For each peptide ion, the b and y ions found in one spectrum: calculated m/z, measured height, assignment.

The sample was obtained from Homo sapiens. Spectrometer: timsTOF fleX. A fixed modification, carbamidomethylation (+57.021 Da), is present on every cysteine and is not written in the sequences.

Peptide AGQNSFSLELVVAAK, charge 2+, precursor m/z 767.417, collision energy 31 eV
257.124, 67 b3
371.167, 92 b4
388.255, 89 y4
458.199, 92 b5
487.324, 31 y5
605.268, 89 b6
729.451, 97 y7
805.384, 85 b8
842.535, 59 y8
929.567, 100 y9
1047.510, 95 b10
1076.635, 71 y10
1163.667, 72 y11
1277.710, 36 y12

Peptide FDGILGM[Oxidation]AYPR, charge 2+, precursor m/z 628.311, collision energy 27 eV
320.124, 30 b3
433.208, 30 b4
435.235, 52 y3
506.272, 75 y4
546.292, 33 b5
603.314, 35 b6
653.308, 64 y5
710.329, 55 y6
750.349, 19 b7
821.386, 37 b8
823.413, 100 y7
984.450, 50 b9
993.519, 53 y9
1108.546, 35 y10

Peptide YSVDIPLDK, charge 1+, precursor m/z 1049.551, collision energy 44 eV
262.140, 37 y2
375.224, 85 y3
465.198, 52 b4
472.277, 100 y4
585.361, 48 y5
675.335, 67 b6
700.388, 17 y6

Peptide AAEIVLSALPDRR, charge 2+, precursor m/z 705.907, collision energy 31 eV
331.220, 45 y2
484.277, 68 b5
597.361, 26 b6
656.384, 50 y5
814.453, 70 y7
868.514, 100 b9
1026.605, 57 y9

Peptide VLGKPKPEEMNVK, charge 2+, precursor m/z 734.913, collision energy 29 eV
398.276, 72 b4
620.307, 78 y5
623.424, 100 b6
846.403, 33 y7
1071.550, 87 y9
1256.667, 68 y11

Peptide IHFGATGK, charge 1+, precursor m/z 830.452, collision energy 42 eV
251.150, 23 b2
305.182, 42 y3
376.219, 23 y4
398.219, 40 b3
433.241, 28 y5
526.277, 25 b5
580.309, 100 y6
627.325, 52 b6
684.346, 21 b7
717.368, 25 y7

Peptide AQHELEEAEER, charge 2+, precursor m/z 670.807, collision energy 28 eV
337.162, 34 b3
433.204, 43 y3
633.284, 100 y5
762.326, 59 y6
875.411, 81 y7
1004.453, 37 y8
1141.512, 49 y9

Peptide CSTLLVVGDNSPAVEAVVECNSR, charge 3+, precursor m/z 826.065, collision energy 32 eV
248.070, 89 b2
376.194, 52 y3
382.671, 91 y6++
575.286, 20 b5
665.267, 65 y5
665.825, 23 y12++
674.354, 65 b6
764.336, 20 y6
773.423, 100 b7
901.921, 47 y17++
934.441, 75 y8
1063.484, 44 y9
1146.546, 25 b11
1542.747, 32 b15

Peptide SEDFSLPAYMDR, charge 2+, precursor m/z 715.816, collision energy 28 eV
217.082, 13 b2
290.146, 15 y2
332.109, 17 b3
421.186, 12 y3
479.177, 12 b4
566.209, 20 b5
584.250, 10 y4
655.287, 9 y5
679.293, 11 b6
752.340, 100 y6
776.346, 7 b7
847.383, 9 b8
865.424, 13 y7
952.456, 12 y8
1010.447, 8 b9
1099.524, 4 y9
1141.487, 18 b10
1214.551, 12 y10

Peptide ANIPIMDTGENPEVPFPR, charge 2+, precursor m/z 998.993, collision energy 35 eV
272.172, 64 y2
419.240, 93 y3
509.308, 22 b5
516.293, 95 y4
640.349, 82 b6
841.457, 44 y7
856.423, 72 b8
913.445, 53 b9
955.500, 30 y8
1042.487, 25 b10
1084.542, 24 y9
1141.564, 20 y10
1156.530, 24 b11
1357.638, 100 y12
1481.694, 11 b14
1698.816, 44 y15